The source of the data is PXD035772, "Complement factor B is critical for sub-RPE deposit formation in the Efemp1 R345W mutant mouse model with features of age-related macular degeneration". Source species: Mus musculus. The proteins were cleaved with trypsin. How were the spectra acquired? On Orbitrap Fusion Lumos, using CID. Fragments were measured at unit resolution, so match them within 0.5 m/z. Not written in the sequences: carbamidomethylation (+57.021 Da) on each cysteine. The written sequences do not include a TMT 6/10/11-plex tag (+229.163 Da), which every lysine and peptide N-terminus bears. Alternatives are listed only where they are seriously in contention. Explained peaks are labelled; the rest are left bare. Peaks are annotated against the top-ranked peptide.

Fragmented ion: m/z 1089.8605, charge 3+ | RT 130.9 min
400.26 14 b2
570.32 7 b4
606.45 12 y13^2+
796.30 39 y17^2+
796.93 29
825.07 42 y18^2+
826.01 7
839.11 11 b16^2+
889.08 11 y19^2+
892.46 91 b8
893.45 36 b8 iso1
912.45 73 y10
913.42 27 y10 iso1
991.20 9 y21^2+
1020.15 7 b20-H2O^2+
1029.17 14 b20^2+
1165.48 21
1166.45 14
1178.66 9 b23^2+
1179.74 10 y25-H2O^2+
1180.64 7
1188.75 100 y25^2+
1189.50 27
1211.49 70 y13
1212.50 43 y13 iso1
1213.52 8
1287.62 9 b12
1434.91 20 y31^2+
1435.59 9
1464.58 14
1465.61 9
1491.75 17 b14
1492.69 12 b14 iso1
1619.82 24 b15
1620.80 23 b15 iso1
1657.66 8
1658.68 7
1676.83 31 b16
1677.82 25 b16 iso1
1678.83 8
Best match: GLP[Oxidation]GPPGAP[Oxidation]GPQGFQGPPGEP[Oxidation]GEPGGSGPMGPR (doubtful, 25%); else GLPGPP[Oxidation]GAP[Oxidation]GPQGFQGPPGEP[Oxidation]GEPGGSGPMGPR (doubtful, 5%); else something unlisted (leaning, 70%)
The peaks do not settle the modification site.